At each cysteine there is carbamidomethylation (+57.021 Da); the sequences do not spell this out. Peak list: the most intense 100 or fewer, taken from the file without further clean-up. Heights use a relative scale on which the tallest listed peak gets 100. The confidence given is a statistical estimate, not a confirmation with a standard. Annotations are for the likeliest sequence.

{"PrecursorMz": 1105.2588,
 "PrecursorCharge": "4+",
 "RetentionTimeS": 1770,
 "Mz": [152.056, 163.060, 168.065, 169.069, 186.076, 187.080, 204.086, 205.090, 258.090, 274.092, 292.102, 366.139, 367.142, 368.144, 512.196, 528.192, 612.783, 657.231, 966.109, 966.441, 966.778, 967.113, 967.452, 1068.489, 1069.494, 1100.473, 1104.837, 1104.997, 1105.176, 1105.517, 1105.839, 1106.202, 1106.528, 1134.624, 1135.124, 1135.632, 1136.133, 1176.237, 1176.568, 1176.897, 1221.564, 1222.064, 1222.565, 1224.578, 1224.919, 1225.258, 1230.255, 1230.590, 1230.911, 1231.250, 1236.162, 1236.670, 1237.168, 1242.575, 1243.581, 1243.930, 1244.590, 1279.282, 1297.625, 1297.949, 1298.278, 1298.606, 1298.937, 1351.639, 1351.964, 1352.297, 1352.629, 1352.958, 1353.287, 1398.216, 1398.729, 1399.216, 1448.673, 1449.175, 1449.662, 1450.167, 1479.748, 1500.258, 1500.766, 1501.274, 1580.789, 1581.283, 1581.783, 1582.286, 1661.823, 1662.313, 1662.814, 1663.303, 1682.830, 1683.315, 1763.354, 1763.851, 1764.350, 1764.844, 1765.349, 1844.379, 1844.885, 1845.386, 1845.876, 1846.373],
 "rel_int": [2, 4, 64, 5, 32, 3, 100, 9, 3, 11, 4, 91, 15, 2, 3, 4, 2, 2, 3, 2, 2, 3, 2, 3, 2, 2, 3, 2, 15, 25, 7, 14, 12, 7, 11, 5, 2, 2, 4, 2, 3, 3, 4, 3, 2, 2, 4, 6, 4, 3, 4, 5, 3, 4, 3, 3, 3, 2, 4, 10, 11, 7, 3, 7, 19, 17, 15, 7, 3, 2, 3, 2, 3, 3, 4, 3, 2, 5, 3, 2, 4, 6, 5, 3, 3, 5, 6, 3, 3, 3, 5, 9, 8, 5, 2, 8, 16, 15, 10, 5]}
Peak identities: 168.065: oxonium HexNAc-2H2O, 186.076: oxonium HexNAc-H2O, 204.086: oxonium HexNAc, 274.092: oxonium NeuAc-H2O, 292.102: oxonium NeuAc, 366.139: oxonium HexHexNAc, 512.196: oxonium HexHexNAcFuc, 528.192: oxonium Hex2HexNAc, 657.231: oxonium HexHexNAcNeuAc, 1134.624: Y1^2, 1236.162: Y2^2, 1398.216: Y4^2, 169.069: oxonium HexNAc-2H2O 13C, 187.080: oxonium HexNAc-H2O 13C, 205.090: oxonium HexNAc 13C, 367.142: oxonium HexHexNAc 13C, 368.144: oxonium HexHexNAc 13C2, 1135.124: Y1^2 13C, 1135.632: Y1^2 13C2, 1136.133: Y1^2 13C3, 1236.670: Y2^2 13C, 1237.168: Y2^2 13C2, 1398.729: Y4^2 13C
Peptide candidates:
1. VVTVAALGTN[+2350.8304]ISIHKDEIGK as its M+2 isotope	90%
PTMs: an N-glycan of composition HexNAc4Hex5Fuc1NeuAc2 on N10 | Molecular formula: C181H303N31O94 | Monoisotopic mass: 4414.9883 Da | Backbone bonds with an ion: 0 of 19 | Neutral mass: 4417.006 Da (M+2 peak)

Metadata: Proteins were digested with trypsin. Fragmentation type: HCD.